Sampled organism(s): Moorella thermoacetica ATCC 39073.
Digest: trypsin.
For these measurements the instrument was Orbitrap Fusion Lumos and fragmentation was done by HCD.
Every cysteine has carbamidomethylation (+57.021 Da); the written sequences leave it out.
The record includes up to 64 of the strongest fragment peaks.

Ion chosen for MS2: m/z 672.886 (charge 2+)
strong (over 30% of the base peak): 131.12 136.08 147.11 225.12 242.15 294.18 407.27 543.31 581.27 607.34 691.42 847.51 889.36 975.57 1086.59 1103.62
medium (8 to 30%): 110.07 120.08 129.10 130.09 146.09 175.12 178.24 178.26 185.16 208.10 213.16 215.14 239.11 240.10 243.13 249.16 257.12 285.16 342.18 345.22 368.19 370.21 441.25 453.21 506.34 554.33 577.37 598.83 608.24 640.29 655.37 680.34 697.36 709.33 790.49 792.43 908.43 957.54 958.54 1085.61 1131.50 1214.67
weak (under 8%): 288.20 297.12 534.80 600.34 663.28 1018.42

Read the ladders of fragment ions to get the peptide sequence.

With a charge of 2+, the precursor at m/z 672.886 amounts to 1343.757 Da as a neutral molecule.

The y ladder begins at 19.018 (water plus a proton) and is read from the C-terminus:
y1 147.11: +128.09 = K
y2 294.18: +147.07 = F
y3 407.27: +113.09 = L/I
y4 506.34: +99.07 = V
y5 577.37: +71.03 = A
y6 691.42: +114.05 = N
y 847.51: +156.09 = perhaps R, or G + V (order unknown)
y 975.57: +128.06 = Q
y 1103.62: +128.05 = Q
From the final y ion to the whole peptide (MH+): 241.14 = perhaps L/I + Q (order unknown)

b-ion ladder, read starting at the N-terminus, from a single proton (1.007):
b2 242.15: +241.14 = perhaps L/I + Q (order unknown)
b3 370.21: +128.06 = Q

From these steps alone: [241.14 Da]QQ[156.09 Da]NAVLFK. L = Leu or Ile.

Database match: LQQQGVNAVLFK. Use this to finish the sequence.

241.14 = LQ (calculated 241.143)
156.09 = GV (calculated 156.090)
The whole peptide comes to 1343.756 Da, against 1343.757 measured.

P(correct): 99%
Annotated peaks: 120.08 = Imm-F, 129.10 = y1-H2O, 130.09 = y1-NH3, 147.11 = y1, 185.16 = int VL-CO, 213.16 = int VL, 225.12 = b2-NH3, 242.15 = b2, 257.12 = int QQ, 285.16 = int QGV, 294.18 = y2, 342.18 = int GVNA, 370.21 = b3, 407.27 = y3, 506.34 = y4, 577.37 = y5, 691.42 = y6, 847.51 = y8, 958.54 = y9-NH3, 975.57 = y9, 1086.59 = y10-NH3, 1103.62 = y10, 1214.67 = y11-NH3